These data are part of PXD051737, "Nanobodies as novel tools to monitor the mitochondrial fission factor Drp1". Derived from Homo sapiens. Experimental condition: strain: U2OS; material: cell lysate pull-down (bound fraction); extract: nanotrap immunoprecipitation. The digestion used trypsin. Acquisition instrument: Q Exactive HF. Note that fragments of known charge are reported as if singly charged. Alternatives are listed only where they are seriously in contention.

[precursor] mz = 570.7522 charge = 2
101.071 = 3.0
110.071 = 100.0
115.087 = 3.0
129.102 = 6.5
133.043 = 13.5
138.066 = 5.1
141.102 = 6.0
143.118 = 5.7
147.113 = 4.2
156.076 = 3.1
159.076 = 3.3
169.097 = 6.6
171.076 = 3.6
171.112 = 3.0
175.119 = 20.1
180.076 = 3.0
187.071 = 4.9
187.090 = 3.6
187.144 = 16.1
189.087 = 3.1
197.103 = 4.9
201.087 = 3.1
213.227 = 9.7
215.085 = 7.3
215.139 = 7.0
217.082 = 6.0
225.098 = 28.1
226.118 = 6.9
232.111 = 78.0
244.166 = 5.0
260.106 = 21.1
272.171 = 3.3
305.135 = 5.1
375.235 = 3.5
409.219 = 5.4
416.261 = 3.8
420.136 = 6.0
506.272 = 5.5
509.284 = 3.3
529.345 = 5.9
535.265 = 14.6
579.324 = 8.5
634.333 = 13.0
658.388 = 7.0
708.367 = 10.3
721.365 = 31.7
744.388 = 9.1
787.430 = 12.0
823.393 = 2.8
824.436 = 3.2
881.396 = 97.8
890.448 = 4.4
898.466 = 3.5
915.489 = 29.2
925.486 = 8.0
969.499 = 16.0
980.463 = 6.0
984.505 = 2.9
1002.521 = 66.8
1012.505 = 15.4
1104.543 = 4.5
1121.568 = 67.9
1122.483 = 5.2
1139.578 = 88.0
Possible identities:
1. C[Carbamidomethyl]VC[Carbamidomethyl]SVC[Carbamidomethyl]TVR (very high, 99%)
Mods: carbamidomethylation on C1, carbamidomethylation on C3 and carbamidomethylation on C6
Chemical formula: C43H77N15O15S3
Share of listed intensity explained: 32%
Backbone bonds with an ion: 7 of 8
Species: Homo sapiens
Order taken from the database: T7-V8
Fragment annotation: 881.396 [y7], 232.111 [a2], 721.365 [y6], 260.106 [b2], 175.119 [y1], 535.265 [y4], 133.043 [a1], 634.333 [y5], 420.136 [b3], 980.463 [y8], 375.235 [y3]